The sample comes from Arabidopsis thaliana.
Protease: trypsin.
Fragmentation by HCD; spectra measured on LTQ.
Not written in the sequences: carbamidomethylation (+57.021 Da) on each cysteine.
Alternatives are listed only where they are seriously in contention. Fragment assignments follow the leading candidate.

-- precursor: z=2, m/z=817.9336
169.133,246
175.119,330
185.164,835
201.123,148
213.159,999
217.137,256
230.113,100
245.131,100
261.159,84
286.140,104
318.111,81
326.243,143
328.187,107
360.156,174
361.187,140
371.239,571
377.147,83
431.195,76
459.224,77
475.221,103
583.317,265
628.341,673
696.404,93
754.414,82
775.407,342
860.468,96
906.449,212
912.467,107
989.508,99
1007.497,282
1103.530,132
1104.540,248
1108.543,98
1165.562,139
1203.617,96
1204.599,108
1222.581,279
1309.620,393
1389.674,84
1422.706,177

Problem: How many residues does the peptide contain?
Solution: Peptide length = 16 residues.

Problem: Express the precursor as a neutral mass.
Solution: 1633.853 Da, which is the difference m/z − 1.00728 multiplied by 2.

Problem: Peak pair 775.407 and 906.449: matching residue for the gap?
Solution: A gap of 131.042 fits methionine (M), residue mass 131.040.

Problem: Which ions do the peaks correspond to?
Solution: 175.12 (y1 +R), 361.19 (y3 +AD), 628.34 (y6 +PGI), 775.41 (y7 +F), 906.45 (y8 +M), 1007.50 (y9 +T), 1108.54 (y10 +T), 1165.56 (y11 +G), 1222.58 (y12 +G), 1309.62 (y13 +S), 1422.71 (y14 +L), 213.16 (b2 +IV), 326.24 (b3 +L), 989.51 (b10-H2O), 185.16 (a2), 201.12 (int LS)

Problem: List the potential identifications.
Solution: IVLSGGTTMFPGIADR
Certainty: confident, 99%
Other contenders: none in contention

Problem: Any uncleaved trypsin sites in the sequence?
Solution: None were missed.

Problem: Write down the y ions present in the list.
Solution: y1, y3, y6, y7, y8, y9, y10, y11, y12, y13 and y14.